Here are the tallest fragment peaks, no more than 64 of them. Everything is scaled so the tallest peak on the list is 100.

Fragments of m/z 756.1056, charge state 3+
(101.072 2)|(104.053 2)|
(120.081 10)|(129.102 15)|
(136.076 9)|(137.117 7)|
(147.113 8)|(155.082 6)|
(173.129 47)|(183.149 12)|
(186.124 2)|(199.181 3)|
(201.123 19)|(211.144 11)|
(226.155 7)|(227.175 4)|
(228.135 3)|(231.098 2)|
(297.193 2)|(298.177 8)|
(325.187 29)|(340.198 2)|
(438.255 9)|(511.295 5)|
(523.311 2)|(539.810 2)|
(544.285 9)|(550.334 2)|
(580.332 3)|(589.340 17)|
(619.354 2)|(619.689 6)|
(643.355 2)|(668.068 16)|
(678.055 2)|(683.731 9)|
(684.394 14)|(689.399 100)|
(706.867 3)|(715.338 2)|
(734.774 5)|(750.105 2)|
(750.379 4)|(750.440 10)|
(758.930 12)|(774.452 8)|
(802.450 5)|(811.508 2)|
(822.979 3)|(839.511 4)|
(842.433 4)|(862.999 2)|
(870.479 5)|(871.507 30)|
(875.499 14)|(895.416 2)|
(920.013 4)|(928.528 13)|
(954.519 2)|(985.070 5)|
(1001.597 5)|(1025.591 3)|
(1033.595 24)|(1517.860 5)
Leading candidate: SLPLNPKPFLNGLTGKPVM(+15.99)VK
Conf.: 0.99
Modifications: oxidation on M19
Molecular formula: C105H176N26O27S
Calculated monoisotopic mass: 2265.2919 Da
Mass error: +1.4 ppm
Protein: Small nuclear ribonucleoprotein F (SNRPF, P62306)
Residues: 2-22
Order not fixed by the main ion series: S1-L2, P8-L10, G12-L13, G15-K16, P17-V20
Ions assigned:
* 104.053 = imm M
* 120.081 = imm F
* 129.102 = y1-H2O
* 147.113 = y1
* 173.129 = a2
* 183.149 = LP-CO internal
* 186.124 = GK internal
* 201.123 = b2
* 211.144 = LP internal
* 226.155 = PK internal
* 228.135 = LN internal
* 298.177 = b3
* 325.187 = PLN internal
* 340.198 = NPK internal
* 438.255 = y8²⁺
* 523.311 = y10²⁺
* 550.334 = PLNPK internal
* 580.332 = y11²⁺
* 589.340 = y5
* 689.399 = y19³⁺
* 734.774 = parent-CH4SO³⁺
* 750.105 = parent-H2O³⁺
* 758.930 = y14²⁺
* 774.452 = y7
* 811.508 = y8-CH4SO
* 822.979 = y15²⁺
* 839.511 = y16-CH4SO²⁺
* 862.999 = y16-NH3²⁺
* 871.507 = y16²⁺
* 875.499 = y8
* 920.013 = y17-NH3²⁺
* 928.528 = y17²⁺
* 985.070 = y18²⁺
* 1001.597 = y19-CH4SO²⁺
* 1033.595 = y19²⁺

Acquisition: The sample derives from Homo sapiens. The digestion used trypsin. Dissociation method: HCD.